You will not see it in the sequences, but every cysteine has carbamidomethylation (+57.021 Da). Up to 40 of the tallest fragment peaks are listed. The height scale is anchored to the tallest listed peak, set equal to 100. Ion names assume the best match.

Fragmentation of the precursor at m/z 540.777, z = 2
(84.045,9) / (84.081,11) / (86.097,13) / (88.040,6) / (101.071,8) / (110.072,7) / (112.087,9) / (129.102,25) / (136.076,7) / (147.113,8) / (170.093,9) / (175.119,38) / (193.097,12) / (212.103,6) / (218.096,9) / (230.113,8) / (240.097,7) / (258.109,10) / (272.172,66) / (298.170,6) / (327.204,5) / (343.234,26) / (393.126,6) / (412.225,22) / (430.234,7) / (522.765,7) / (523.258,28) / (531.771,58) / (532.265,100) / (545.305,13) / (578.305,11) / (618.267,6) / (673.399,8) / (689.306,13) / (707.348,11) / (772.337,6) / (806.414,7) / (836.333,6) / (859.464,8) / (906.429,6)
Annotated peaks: -
Proposed peptide: none found
Neutral mass: 1079.539 Da

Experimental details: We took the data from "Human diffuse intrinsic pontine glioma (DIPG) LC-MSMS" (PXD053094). The sample comes from Homo sapiens. The study examines how H3.3K27M oncohistones drive CREB5/ID1 expression to sustain stem-like states in diffuse intrinsic pontine glioma cells, and how CREB5 cooperates with BRG1. Flag-tag immunoprecipitation coupled with mass spectrometry was used to identify interaction partners of a Flag-tagged bait, compared with an empty-vector control. Recorded for this sample: material: anti-Flag immunoprecipitate from whole-cell lysate; extract: Flag affinity pull-down, SDS-PAGE gel bands. Digestion was done with trypsin. Instrument used: Q Exactive HF. Fragmentation used: HCD.